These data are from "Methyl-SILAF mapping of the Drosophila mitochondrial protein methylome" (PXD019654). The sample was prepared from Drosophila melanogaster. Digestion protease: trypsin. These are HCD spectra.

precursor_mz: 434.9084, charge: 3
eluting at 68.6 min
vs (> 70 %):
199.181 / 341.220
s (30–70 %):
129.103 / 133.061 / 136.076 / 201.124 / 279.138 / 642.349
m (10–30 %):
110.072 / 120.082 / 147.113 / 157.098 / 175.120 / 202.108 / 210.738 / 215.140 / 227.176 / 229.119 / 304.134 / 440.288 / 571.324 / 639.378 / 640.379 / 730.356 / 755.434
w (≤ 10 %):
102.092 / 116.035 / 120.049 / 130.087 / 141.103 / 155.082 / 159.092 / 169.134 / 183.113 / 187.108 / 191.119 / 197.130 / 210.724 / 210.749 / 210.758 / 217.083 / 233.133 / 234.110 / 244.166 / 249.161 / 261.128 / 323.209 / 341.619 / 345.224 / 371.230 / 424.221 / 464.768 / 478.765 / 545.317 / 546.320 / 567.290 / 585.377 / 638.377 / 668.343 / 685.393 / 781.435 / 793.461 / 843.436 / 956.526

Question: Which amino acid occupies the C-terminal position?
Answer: Asparagine, written N.

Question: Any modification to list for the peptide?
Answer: The answer is no.

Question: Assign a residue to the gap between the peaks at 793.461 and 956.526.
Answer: Observed 163.065, residue mass 163.063, matched to tyrosine (Y).

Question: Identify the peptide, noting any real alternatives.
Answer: LIKDHSVYLTN 99%

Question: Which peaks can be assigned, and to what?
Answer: 199.181 [a2], 133.061 [y1], 136.076 [immonium Y], 227.176 [b2], 110.072 [immonium H], 217.083 [y2-NH3], 956.526 [b8], 234.110 [y2], 169.134 [b3-H2O 2+], 116.035 [y1-NH3], 793.461 [b7], 478.765 [b8 2+]

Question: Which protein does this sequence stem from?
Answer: Aspartate aminotransferase (Got2-RA, H5V866), residues 396 to 406; the same sequence is also encoded elsewhere (other genes: 1).

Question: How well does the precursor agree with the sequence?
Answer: With a calculated m/z of 434.9066, the error comes to +4.2 ppm.